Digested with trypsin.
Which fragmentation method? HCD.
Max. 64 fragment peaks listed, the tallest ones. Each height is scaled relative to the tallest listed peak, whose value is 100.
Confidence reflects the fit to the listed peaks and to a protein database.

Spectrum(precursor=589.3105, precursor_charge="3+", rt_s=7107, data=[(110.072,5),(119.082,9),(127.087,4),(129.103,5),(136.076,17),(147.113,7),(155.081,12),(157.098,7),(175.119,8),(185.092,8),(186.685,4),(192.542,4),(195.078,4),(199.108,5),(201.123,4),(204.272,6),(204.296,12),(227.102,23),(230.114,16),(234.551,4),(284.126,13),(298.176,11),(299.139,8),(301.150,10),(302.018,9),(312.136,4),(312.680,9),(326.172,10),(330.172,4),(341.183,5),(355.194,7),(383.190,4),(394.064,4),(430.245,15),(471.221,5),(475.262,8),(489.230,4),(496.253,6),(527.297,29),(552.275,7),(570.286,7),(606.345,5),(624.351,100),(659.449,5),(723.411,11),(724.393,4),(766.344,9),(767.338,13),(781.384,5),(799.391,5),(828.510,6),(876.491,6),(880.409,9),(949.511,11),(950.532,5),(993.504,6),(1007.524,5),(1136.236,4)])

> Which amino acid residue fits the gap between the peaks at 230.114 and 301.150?
Delta = 71.036; match: alanine (A) (residue mass 71.037).

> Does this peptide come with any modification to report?
No.

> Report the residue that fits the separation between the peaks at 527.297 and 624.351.
The match is proline (P): gap 97.054, residue mass 97.053.

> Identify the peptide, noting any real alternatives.
TQASTVATGPEVPPPWK (very high, 99%)

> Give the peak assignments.
| m/z | ion |
|---|---|
| 127.087 | int. GP-CO |
| 129.103 | y1-H2O |
| 147.113 | y1 |
| 155.081 | int. GP |
| 199.108 | int. PE-CO |
| 201.123 | int. TV |
| 227.102 | int. PE |
| 230.114 | b2 |
| 284.126 | b3-NH3 |
| 301.150 | b3 |
| 312.680 | y5^2+ |
| 326.172 | int. PEV |
| 383.190 | int. GPEV |
| 430.245 | y3 |
| 471.221 | b5-H2O |
| 475.262 | y8^2+ |
| 489.230 | b5 |
| 527.297 | y4 |
| 570.286 | b6-H2O |
| 624.351 | y5 |
| 723.411 | y6 |
| 799.391 | b9-H2O |
| 949.511 | y8 |

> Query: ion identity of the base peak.
The peak at m/z 624.351 belongs to y5, i.e. the last 5 residues (PPPWK), charge 1+.

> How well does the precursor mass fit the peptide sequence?
Error +2.8 ppm vs. calculated m/z 589.3088.